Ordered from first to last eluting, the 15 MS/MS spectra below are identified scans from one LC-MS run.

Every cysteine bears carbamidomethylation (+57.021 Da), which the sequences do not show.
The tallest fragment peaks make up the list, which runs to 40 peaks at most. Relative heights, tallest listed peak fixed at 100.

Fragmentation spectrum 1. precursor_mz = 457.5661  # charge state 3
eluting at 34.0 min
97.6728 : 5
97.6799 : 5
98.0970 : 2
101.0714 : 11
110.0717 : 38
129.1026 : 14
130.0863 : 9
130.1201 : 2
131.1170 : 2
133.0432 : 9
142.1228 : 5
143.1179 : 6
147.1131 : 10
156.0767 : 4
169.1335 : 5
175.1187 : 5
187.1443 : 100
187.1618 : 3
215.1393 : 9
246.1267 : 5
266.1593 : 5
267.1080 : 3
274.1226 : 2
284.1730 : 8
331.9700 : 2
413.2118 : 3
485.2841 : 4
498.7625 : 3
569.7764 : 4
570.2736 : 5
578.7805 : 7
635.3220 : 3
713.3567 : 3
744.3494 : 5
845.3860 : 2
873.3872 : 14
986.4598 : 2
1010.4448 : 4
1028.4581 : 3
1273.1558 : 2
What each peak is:
147.1131 → y1
284.1730 → y2
413.2118 → y3
498.7625 → y8^2+
578.7805 → y9^2+
635.3220 → y10^2+
215.1393 → b2
129.1026 → y1-18
130.0863 → y1-17
266.1593 → y2-18
569.7764 → y9-18^2+
187.1443 → a2
246.1267 → int LC-28
267.1080 → int EH
274.1226 → int LC
110.0717 → Imm-H
133.0432 → Imm-C(cam)
570.2736 → y9-18^2+ isotope
Proposed peptide: TLCLNRAEEHK [high, 99%]
Modified residues: only the fixed ones
Error: -0.6 ppm
Share of listed intensity explained: 72%
Residues whose order the peaks leave open: L4-E8

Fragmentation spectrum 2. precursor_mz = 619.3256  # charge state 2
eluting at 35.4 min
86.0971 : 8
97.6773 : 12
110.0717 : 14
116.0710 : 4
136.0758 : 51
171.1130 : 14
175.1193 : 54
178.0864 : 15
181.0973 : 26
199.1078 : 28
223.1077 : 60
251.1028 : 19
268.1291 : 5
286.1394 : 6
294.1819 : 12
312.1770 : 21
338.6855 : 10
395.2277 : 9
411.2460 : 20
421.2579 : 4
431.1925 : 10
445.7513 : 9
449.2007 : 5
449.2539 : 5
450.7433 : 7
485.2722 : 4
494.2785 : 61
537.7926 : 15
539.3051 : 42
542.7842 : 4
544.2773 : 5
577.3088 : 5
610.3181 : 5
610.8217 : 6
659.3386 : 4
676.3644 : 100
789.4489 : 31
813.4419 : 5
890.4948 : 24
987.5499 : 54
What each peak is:
175.1193 → y1
312.1770 → y2
411.2460 → y3
539.3051 → y4
676.3644 → y5
338.6855 → y5^2+
789.4489 → y6
395.2277 → y6^2+
890.4948 → y7
445.7513 → y7^2+
987.5499 → y8
494.2785 → y8^2+
537.7926 → y9^2+
251.1028 → b2
449.2007 → b4
659.3386 → y5-17
485.2722 → y8-18^2+
431.1925 → b4-18
544.2773 → b5-18
223.1077 → a2
610.3181 → prec-18^2+
171.1130 → int PT-28
181.0973 → int PT-18
199.1078 → int PT
268.1291 → int SPT-18
286.1394 → int SPT
449.2539 → int PTIH
577.3088 → int PTIHQ
86.0971 → Imm-L/I
110.0717 → Imm-H
136.0758 → Imm-Y
610.8217 → prec-18^2+ isotope
Proposed peptide: YSPTIHQVHR [high, 99%]
Modified residues: none
Error: +0.2 ppm
Share of listed intensity explained: 92%
Residues whose order the peaks leave open: none

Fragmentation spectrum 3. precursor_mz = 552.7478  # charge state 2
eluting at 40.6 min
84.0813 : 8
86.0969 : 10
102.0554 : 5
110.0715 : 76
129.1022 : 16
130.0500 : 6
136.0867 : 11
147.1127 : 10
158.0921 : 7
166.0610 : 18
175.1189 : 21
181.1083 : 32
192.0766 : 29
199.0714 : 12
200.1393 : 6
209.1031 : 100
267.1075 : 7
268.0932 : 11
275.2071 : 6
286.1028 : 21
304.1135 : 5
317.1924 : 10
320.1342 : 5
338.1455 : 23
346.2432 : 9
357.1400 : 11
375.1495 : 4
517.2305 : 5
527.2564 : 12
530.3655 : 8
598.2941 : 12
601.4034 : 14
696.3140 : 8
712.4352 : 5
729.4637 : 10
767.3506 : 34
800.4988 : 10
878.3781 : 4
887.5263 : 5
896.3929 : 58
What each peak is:
175.1189 → y1
696.3140 → y5
767.3506 → y6
896.3929 → y7
517.2305 → y8^2+
209.1031 → b2
338.1455 → b3
158.0921 → y1-17
878.3781 → y7-18
320.1342 → b3-18
181.1083 → a2
267.1075 → int HE
102.0554 → Imm-E
110.0715 → Imm-H
Proposed peptide: AHEANEFMR [high, 99%]
Modified residues: none
Error: -0.7 ppm
Share of listed intensity explained: 58%
Residues whose order the peaks leave open: N5-M8

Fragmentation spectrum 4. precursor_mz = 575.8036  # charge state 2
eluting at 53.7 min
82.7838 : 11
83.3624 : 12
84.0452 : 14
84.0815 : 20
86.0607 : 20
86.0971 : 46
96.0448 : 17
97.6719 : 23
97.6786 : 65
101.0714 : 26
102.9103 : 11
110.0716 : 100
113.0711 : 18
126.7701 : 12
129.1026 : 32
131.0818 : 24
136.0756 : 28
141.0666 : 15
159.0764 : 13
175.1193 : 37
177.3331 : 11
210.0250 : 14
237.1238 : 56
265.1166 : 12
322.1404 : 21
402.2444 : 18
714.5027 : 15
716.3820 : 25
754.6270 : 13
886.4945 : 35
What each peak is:
175.1193 → y1
716.3820 → y5
886.4945 → y7
265.1166 → b2
322.1404 → b3
237.1238 → a2
84.0452 → Imm-E-18
84.0815 → Imm-K-17
86.0971 → Imm-L/I
110.0716 → Imm-H
136.0756 → Imm-Y
Proposed peptide: TYGLHFKER [fairly high, 95%]
Modified residues: none
Error: -0.4 ppm
Share of listed intensity explained: 52%
Residues whose order the peaks leave open: T1-Y2, H5-E8

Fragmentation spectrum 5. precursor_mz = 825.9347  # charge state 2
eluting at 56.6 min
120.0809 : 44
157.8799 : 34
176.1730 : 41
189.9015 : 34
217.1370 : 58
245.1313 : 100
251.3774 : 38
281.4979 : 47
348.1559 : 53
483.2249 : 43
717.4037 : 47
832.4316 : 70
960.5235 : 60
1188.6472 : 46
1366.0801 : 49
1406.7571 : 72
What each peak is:
717.4037 → y6
832.4316 → y7
960.5235 → y8
1188.6472 → y10
1406.7571 → y12
245.1313 → b2
217.1370 → a2
348.1559 → int FAE
120.0809 → Imm-F
Proposed peptide: IMFAEVKDNKATQR [fairly high, 90%]
Modified residues: none
Error: -0.7 ppm
Share of listed intensity explained: 66%
Residues whose order the peaks leave open: I1-M2, F3-A4, E5-V6, N9-R14

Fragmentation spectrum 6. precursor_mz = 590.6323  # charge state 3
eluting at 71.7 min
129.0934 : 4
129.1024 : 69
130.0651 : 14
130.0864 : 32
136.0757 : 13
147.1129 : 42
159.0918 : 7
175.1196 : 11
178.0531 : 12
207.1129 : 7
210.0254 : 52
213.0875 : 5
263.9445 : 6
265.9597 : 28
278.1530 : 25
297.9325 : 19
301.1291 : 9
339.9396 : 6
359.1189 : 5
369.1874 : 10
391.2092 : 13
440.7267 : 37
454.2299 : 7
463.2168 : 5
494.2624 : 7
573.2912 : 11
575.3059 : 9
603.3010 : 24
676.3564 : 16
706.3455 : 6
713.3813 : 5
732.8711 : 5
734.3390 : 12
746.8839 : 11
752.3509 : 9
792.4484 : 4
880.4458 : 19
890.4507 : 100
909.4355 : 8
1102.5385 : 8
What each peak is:
147.1129 → y1
278.1530 → y2
880.4458 → y7
440.7267 → y7^2+
391.2092 → b3
676.3564 → b5
890.4507 → b7
1102.5385 → b9
129.1024 → y1-18
130.0864 → y1-17
207.1129 → a2
213.0875 → int DP
369.1874 → int PDR
603.3010 → int PDRPH
734.3390 → int PDRPHM
136.0757 → Imm-Y
159.0918 → Imm-W
Proposed peptide: AYRVWVDPDRPHMK [fairly high, 90%]
Modified residues: none
Error: -4.6 ppm
Share of listed intensity explained: 63%
Residues whose order the peaks leave open: A1-R3, V4-W5, V6-D7, P8-D9, R10-H12

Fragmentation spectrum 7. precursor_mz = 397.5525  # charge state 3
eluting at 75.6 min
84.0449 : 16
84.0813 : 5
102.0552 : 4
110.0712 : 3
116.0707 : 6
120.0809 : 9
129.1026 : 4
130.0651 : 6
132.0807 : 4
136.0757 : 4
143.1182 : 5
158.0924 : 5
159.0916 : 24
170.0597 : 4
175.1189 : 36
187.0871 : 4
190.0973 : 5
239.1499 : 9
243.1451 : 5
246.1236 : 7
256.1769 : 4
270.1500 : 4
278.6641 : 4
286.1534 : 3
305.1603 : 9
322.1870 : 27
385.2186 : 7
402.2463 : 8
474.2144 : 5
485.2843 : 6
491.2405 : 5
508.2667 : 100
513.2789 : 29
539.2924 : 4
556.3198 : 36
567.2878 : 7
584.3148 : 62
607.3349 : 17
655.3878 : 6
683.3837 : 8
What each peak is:
175.1189 → y1
322.1870 → y2
508.2667 → y3
607.3349 → y4
256.1769 → b2
385.2186 → b3
513.2789 → b4
584.3148 → b5
683.3837 → b6
158.0924 → y1-17
305.1603 → y2-17
491.2405 → y3-17
246.1236 → y3-17^2+
239.1499 → b2-17
120.0809 → b2-17^2+
567.2878 → b5-17
485.2843 → a4
556.3198 → a5
655.3878 → a6
286.1534 → int RE
84.0449 → Imm-E-18
102.0552 → Imm-E
159.0916 → Imm-W
Proposed peptide: VREQAVWFR [high, 99%]
Modified residues: none
Error: +0.0 ppm
Share of listed intensity explained: 85%
Residues whose order the peaks leave open: V1-R2

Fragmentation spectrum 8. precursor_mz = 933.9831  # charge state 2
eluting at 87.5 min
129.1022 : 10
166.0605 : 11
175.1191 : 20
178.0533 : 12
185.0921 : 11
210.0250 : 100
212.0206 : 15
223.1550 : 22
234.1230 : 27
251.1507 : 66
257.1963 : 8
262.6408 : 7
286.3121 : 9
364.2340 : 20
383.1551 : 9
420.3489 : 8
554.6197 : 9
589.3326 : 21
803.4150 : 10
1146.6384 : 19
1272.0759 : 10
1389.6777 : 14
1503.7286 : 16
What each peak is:
175.1191 → y1
589.3326 → y5
1389.6777 → y12
1503.7286 → y13
251.1507 → b2
364.2340 → b3
223.1550 → a2
Proposed peptide: LHLNDDEVKVDAETLR [fairly high, 90%]
Modified residues: none
Error: +1.8 ppm
Share of listed intensity explained: 39%
Residues whose order the peaks leave open: L1-H2, D5-D11, A12-L15

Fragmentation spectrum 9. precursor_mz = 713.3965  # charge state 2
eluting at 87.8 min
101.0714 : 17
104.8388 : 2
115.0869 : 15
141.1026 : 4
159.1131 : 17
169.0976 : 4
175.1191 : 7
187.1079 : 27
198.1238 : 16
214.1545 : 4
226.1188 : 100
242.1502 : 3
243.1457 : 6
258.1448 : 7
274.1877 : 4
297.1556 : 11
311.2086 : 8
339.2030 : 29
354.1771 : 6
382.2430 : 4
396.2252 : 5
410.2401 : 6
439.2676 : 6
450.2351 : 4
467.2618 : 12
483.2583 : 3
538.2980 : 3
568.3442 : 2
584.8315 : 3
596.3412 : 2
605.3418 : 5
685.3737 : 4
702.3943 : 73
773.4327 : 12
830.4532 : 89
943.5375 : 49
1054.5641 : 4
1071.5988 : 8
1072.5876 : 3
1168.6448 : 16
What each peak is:
175.1191 → y1
274.1877 → y2
605.3418 → y5
702.3943 → y6
773.4327 → y7
830.4532 → y8
943.5375 → y9
1071.5988 → y10
1168.6448 → y11
584.8315 → y11^2+
187.1079 → b2
258.1448 → b3
483.2583 → b5
596.3412 → b6
685.3737 → y6-17
1054.5641 → y10-17
169.0976 → b2-18
159.1131 → a2
568.3442 → a6
198.1238 → int PQ-28
214.1545 → int QI-28
226.1188 → int PQ
242.1502 → int QI
297.1556 → int APQ
339.2030 → int PQI
396.2252 → int VAPQ
410.2401 → int APQI
467.2618 → int PQIGA
101.0714 → Imm-Q
Proposed peptide: SVAPQIGAPPAYVR [high, 99%]
Modified residues: none
Error: +0.6 ppm
Share of listed intensity explained: 90%
Residues whose order the peaks leave open: S1-V2, P10-Y12

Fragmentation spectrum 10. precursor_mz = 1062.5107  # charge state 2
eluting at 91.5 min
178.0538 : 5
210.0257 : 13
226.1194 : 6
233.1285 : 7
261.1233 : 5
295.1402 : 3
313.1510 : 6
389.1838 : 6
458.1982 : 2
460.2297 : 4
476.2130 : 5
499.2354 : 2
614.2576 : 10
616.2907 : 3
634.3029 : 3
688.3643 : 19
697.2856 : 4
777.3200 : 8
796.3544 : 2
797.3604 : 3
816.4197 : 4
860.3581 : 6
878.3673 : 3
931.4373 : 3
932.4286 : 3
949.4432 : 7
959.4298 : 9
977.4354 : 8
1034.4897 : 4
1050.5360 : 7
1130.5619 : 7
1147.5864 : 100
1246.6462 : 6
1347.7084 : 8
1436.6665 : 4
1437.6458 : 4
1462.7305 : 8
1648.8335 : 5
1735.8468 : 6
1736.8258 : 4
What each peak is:
688.3643 → y6
816.4197 → y7
1050.5360 → y9
1147.5864 → y10
1246.6462 → y11
1347.7084 → y12
1462.7305 → y13
1648.8335 → y14
1735.8468 → y15
261.1233 → b2
389.1838 → b3
476.2130 → b4
777.3200 → b6
878.3673 → b7
977.4354 → b8
1436.6665 → b12
932.4286 → b16^2+
1130.5619 → y10-17
458.1982 → b4-18
860.3581 → b7-18
959.4298 → b8-18
233.1285 → a2
949.4432 → a8
226.1194 → int PQ
295.1402 → int PQS-18
313.1510 → int PQS
460.2297 → int PPHQ
614.2576 → int PQSWD
Proposed peptide: YPQSWDTVPPHQPSRSEI [high, 99%]
Modified residues: none
Error: -0.2 ppm
Share of listed intensity explained: 84%
Residues whose order the peaks leave open: Y1-P2, P10-H11, P13-S16, E17-I18

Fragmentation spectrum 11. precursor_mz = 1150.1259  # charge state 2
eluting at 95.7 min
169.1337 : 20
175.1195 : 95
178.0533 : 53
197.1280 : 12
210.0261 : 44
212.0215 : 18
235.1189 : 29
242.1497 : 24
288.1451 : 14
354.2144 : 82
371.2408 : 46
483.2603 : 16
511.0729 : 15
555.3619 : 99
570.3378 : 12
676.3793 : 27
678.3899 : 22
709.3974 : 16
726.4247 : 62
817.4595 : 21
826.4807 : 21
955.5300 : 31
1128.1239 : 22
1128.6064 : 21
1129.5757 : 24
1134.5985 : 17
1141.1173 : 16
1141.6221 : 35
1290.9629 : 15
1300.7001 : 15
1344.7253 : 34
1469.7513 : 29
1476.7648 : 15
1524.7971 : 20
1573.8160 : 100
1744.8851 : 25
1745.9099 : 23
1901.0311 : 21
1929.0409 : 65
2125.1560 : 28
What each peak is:
175.1195 → y1
371.2408 → y3
555.3619 → y5
955.5300 → y9
1476.7648 → y14
1573.8160 → y15
242.1497 → b2
726.4247 → b6
1344.7253 → b12
1744.8851 → b16
2125.1560 → b20
354.2144 → y3-17
709.3974 → b6-17
1141.1173 → prec-18^2+
1141.6221 → prec-17^2+
169.1337 → int PV-28
197.1280 → int PV
Proposed peptide: LQQTVRPYLSGTPSSEALPVR [fairly high, 90%]
Modified residues: none
Error: +1.8 ppm
Share of listed intensity explained: 57%
Residues whose order the peaks leave open: L1-Q2, Q3-R6, Y8-T12, P13-E16, A17-L18, P19-V20

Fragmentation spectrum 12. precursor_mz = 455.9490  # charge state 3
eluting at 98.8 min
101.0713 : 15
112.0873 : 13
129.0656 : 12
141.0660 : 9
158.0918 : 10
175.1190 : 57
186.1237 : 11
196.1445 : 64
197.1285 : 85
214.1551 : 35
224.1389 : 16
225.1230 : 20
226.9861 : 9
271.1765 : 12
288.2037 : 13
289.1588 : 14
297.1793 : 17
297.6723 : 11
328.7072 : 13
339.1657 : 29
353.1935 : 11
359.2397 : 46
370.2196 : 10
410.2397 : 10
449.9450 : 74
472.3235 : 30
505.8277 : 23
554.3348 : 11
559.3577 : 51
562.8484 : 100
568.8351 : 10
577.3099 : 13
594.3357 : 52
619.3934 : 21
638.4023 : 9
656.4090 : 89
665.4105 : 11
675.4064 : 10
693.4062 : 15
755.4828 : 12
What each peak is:
175.1190 → y1
288.2037 → y2
359.2397 → y3
472.3235 → y4
559.3577 → y5
656.4090 → y6
328.7072 → y6^2+
755.4828 → y7
505.8277 → y9^2+
562.8484 → y10^2+
619.3934 → y11^2+
158.0918 → y1-17
271.1765 → y2-17
638.4023 → y6-18
554.3348 → y10-17^2+
224.1389 → b2-18
225.1230 → b2-17
339.1657 → b3-17
594.3357 → b5-17
297.1793 → b5-18^2+
297.6723 → b5-17^2+
693.4062 → b6-17
101.0713 → a1
214.1551 → a2
449.9450 → prec-18^3+
197.1285 → int VP
370.2196 → int NVR
112.0873 → Imm-R-17
Proposed peptide: QLNVRVPSLALR [high, 99%]
Modified residues: none
Error: -0.0 ppm
Share of listed intensity explained: 83%
Residues whose order the peaks leave open: V4-R5

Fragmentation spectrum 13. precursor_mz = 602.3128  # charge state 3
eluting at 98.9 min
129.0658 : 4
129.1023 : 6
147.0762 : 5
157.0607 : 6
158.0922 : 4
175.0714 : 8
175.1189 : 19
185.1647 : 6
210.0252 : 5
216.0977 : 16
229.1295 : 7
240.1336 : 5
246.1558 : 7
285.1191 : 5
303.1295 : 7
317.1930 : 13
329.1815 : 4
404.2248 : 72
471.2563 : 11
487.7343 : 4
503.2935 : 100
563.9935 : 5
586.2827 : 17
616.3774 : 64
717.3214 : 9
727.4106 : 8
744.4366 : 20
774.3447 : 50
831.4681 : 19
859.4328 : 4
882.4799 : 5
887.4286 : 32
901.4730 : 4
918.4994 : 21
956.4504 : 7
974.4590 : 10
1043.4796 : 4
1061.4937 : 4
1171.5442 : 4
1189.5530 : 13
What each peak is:
175.1189 → y1
246.1558 → y2
317.1930 → y3
404.2248 → y4
503.2935 → y5
616.3774 → y6
744.4366 → y7
831.4681 → y8
918.4994 → y9
471.2563 → b5
586.2827 → b6
717.3214 → b7
774.3447 → b8
887.4286 → b9
974.4590 → b10
487.7343 → b10^2+
1061.4937 → b11
1189.5530 → b12
158.0922 → y1-17
229.1295 → y2-17
727.4106 → y7-17
901.4730 → y9-17
956.4504 → b10-18
1043.4796 → b11-18
1171.5442 → b12-18
859.4328 → a9
147.0762 → int SS-28
157.0607 → int SS-18
175.0714 → int SS
216.0977 → int SQ
285.1191 → int SSQ-18
303.1295 → int SSQ
329.1815 → int SQL
Proposed peptide: KGDAVDMGLSSQLVSAAR [high, 99%]
Modified residues: none
Error: +0.9 ppm
Share of listed intensity explained: 94%
Residues whose order the peaks leave open: K1-V5

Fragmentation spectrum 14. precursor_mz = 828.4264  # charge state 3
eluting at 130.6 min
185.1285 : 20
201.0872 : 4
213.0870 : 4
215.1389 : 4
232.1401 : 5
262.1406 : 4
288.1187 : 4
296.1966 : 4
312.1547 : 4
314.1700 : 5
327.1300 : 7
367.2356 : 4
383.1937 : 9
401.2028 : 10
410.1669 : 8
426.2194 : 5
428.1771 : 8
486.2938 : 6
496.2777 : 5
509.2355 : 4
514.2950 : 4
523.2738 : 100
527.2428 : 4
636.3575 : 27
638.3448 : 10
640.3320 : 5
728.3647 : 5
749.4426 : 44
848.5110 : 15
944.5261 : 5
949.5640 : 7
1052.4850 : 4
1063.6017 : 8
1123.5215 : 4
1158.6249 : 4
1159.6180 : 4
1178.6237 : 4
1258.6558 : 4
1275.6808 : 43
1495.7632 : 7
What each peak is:
232.1401 → y2
426.2194 → y4
523.2738 → y5
262.1406 → y5^2+
636.3575 → y6
749.4426 → y7
848.5110 → y8
949.5640 → y9
1063.6017 → y10
1178.6237 → y11
1275.6808 → y12
638.3448 → y12^2+
1495.7632 → y14
185.1285 → b2
314.1700 → b3
401.2028 → b4
1258.6558 → y12-17
383.1937 → b4-18
496.2777 → b5-18
728.3647 → b7-18
201.0872 → int AE
213.0870 → int PD
215.1389 → int TL
288.1187 → int AES
327.1300 → int PDN
428.1771 → int PDNT
527.2428 → int PDNTV
640.3320 → int PDNTVL
Proposed peptide: LAESLMTLEGYPDNTVLLPGHGR [high, 99%]
Modified residues: none
Error: +1.9 ppm
Share of listed intensity explained: 87%
Residues whose order the peaks leave open: L1-A2, L5-E9, G10-Y11, G20-H21, G22-R23

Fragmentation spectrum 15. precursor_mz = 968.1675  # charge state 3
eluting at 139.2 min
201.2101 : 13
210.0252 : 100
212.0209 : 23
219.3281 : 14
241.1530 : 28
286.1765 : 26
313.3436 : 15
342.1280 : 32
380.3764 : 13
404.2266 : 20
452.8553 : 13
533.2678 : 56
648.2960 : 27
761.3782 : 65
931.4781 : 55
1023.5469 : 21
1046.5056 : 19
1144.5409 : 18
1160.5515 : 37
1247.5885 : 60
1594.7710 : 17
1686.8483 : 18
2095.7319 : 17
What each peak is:
404.2266 → y3
533.2678 → y4
648.2960 → y5
761.3782 → y6
931.4781 → y8
1046.5056 → y9
1160.5515 → y10
1247.5885 → y11
1594.7710 → y14
286.1765 → b3
342.1280 → int PDE
Proposed peptide: TALPDEVALRELFSISNDGILDETQR [fairly high, 90%]
Modified residues: none
Error: +3.0 ppm
Share of listed intensity explained: 59%
Residues whose order the peaks leave open: T1-L3, P4-L12, F13-I15, G19-I20, T24-R26

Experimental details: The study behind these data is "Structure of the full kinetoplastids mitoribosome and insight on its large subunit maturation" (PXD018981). Species in the dataset: Leishmania tarentolae and Trypanosoma cruzi cruzi. Proteins precipitated in cold ammonium acetate/methanol, digested with trypsin, analysed by nanoLC-MS/MS on a Q Exactive Plus with EASY-nanoLC 1000, label-free. Protease: trypsin. Precursor fragmentation: HCD.